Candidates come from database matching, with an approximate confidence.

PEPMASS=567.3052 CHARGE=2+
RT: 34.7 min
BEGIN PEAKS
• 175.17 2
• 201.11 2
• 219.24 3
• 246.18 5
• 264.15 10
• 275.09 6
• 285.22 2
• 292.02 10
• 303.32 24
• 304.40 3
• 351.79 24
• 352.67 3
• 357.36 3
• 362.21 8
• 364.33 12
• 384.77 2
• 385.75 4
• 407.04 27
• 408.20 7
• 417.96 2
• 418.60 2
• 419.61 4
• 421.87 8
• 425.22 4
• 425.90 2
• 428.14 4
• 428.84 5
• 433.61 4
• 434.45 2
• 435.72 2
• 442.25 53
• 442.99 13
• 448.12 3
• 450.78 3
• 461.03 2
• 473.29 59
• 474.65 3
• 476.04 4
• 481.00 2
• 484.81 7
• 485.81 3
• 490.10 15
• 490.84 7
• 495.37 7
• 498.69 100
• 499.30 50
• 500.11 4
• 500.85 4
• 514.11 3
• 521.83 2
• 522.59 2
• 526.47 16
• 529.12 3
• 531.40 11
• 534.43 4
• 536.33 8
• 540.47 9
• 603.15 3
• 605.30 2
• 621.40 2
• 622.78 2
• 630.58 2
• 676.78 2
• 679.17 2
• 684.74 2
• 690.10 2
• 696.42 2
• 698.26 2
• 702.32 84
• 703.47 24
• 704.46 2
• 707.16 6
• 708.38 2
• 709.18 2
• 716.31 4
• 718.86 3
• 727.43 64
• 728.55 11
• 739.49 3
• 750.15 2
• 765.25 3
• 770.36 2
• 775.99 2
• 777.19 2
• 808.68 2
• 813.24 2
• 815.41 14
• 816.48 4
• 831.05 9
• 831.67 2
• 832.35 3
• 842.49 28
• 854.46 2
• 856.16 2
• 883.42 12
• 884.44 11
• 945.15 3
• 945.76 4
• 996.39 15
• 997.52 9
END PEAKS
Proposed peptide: (+57.02)-SFDPVLDKR
ID confidence: likely
Other candidates: none found
Peak labels:
175.17  y1
303.32  y2
531.40  y4
727.43  y6
364.33  y6^2
842.49  y7
421.87  y7^2
292.02  b2
407.04  b3
603.15  b5
716.31  b6
264.15  a2
408.20  b3+i
728.55  y6+i

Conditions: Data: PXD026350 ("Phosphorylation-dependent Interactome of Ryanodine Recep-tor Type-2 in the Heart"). The specimen is from Mus musculus. The study maps proteins that bind the cardiac ryanodine receptor RyR2 in mouse ventricles and asks how phosphorylation at serine 2814 changes these interactions. Wild-type ventricular lysates were pulled down with anti-RyR2 antibody, IgG isotype control or beads only. Parallel anti-RyR2 pull-downs were done from wild-type, S2814A (non-phosphorylatable) and S2814D (phosphomimetic) knock-in mice. The sample was digested using trypsin. Instrument: LTQ Orbitrap Discovery, CID. Fragment tolerance: 0.5 m/z.